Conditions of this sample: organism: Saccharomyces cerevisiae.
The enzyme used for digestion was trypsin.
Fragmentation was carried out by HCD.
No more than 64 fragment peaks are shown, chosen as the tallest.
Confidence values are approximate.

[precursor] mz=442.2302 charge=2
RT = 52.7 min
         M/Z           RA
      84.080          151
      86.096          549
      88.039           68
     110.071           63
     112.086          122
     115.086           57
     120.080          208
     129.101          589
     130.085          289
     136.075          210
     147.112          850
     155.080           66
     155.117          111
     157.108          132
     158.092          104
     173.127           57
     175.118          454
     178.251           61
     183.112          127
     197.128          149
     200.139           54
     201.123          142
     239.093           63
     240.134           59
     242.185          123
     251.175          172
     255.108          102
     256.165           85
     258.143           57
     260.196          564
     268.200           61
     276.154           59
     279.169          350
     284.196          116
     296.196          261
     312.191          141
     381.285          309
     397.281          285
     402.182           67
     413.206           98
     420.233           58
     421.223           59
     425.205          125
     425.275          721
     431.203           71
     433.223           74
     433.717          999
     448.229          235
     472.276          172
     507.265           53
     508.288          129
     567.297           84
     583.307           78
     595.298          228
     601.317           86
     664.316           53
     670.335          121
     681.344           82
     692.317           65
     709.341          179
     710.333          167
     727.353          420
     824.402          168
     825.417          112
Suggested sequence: RGYAFNR (confidence 0.99)
Modified residues: none; Theoretical neutral mass: 882.4460 Da; Error: -0.2 ppm; Share of listed intensity explained: 33%; Bonds covered: 6 of 6; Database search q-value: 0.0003; Order not shown by the fragments: none
Matched peaks: 112.086 (immonium R-NH3) | 120.080 (immonium F) | 136.075 (immonium Y) | 157.108 (y1-H2O) | 158.092 (y1-NH3) | 175.118 (y1) | 420.233 (a4) | 431.203 (b4-NH3) | 433.223 (prec-H2O++) | 433.717 (prec-NH3++) | 448.229 (b4) | 507.265 (y4) | 595.298 (b5) | 670.335 (y5) | 681.344 (a6) | 692.317 (b6-NH3) | 709.341 (b6) | 710.333 (y6-NH3) | 727.353 (y6)